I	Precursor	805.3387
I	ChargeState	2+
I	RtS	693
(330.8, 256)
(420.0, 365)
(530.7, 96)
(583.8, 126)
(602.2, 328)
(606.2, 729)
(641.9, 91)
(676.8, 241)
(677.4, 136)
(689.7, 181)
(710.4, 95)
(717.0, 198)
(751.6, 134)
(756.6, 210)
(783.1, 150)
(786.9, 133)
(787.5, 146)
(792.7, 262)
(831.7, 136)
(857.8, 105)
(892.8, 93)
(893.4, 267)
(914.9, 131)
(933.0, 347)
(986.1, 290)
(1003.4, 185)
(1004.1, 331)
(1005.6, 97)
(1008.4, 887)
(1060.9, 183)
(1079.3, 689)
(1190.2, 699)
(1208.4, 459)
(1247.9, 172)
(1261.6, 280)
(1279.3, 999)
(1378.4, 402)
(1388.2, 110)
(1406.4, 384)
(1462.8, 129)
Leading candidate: AC[+57.0215]VAEADDTAGETDGK
Confidence: 0.99
Modifications: carbamidomethylation on C2; Mass error: +3.4 ppm; Backbone bonds with an ion: 10 of 15; Taxon: Trichococcus patagoniensis; Order not shown by the fragments: A1-C2, D8-T9, G11-E12, T13-D14, G15-K16
Labelled peaks: 1279.3 y13, 1008.4 y10, 606.2 y6, 1190.2 b12, 1079.3 y11, 1208.4 y12, 1378.4 y14, 1406.4 b14, 420.0 y4, 933.0 b9, 1004.1 b10, 602.2 b6, 986.1 b10-H2O, 893.4 y9, 330.8 b3, 717.0 b7, 689.7 y14++, 677.4 y7

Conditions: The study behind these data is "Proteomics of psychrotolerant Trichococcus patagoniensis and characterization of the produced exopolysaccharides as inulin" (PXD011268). This one is from Trichococcus patagoniensis. Proteolysis: trypsin. The fragmentation method was CID, and the measurements were made on LTQ Orbitrap. Fragments were measured at unit resolution, so match them within 0.5 m/z.